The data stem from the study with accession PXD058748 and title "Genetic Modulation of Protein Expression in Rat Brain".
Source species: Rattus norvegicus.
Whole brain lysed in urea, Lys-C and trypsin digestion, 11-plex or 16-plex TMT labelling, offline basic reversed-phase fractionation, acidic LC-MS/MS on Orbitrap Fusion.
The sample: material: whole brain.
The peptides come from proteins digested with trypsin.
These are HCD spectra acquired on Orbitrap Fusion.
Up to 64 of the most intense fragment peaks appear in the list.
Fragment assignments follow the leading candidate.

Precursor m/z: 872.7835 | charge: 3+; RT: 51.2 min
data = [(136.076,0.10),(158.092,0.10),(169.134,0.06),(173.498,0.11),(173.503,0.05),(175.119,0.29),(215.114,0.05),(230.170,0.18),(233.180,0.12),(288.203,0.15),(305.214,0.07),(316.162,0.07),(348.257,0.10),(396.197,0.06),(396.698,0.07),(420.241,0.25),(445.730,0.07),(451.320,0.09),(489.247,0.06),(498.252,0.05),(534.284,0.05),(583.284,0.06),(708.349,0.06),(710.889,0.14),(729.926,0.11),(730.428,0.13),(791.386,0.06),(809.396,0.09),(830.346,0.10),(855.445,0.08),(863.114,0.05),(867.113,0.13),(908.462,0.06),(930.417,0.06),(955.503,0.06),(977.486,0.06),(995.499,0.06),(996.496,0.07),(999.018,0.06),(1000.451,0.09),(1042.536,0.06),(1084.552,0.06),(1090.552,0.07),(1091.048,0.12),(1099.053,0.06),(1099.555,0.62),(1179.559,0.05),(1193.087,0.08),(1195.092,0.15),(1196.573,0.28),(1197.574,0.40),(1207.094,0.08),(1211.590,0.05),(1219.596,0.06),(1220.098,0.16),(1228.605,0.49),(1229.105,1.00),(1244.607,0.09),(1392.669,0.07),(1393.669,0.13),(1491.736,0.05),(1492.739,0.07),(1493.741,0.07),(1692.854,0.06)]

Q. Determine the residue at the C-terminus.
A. Arginine [R].

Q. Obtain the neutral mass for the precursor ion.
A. In daltons, 2615.329, from (m/z − 1.00728) × 3.

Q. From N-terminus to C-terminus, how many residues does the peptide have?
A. Residues: 22.

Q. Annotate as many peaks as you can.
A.
175.119: y1 +R
583.284: y5
830.346: y7 +SC(+57.02)
1000.451: y9 +AV
1196.573: y11 +PV
1099.053: y21 2+
420.241: b1 +(+304.21)-D
534.284: b2 +N
708.349: b4 +SS
809.396: b5 +T
908.462: b6 +V
995.499: b7 +S
710.889: b11 2+
158.092: y1-NH3
215.114: y2-NH3
316.162: y3-NH3
1392.669: y13-NH3
1491.736: y14-NH3
791.386: b5-H2O
977.486: b7-H2O
867.113: precursor-NH3 3+
136.076: Y immonium
305.214: intact tag
996.496: b7 isotope
1197.574: y11 isotope
1492.739: y14-NH3 isotope
1493.741: y14-NH3 2nd isotope

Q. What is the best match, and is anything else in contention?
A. (+304.21)-DNSSTVSIVGRPVAVSC(+57.02)SYTGR
Certainty: 0.99

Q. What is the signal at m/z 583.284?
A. m/z 583.284: y5, the last 5 residues (SYTGR), charge 1+.

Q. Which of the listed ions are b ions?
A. b1, b2, b4, b5, b6, b7 and b11.

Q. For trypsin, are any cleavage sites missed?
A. None.

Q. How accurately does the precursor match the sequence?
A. Since the calculated m/z is 872.7839, the error works out to -0.4 ppm.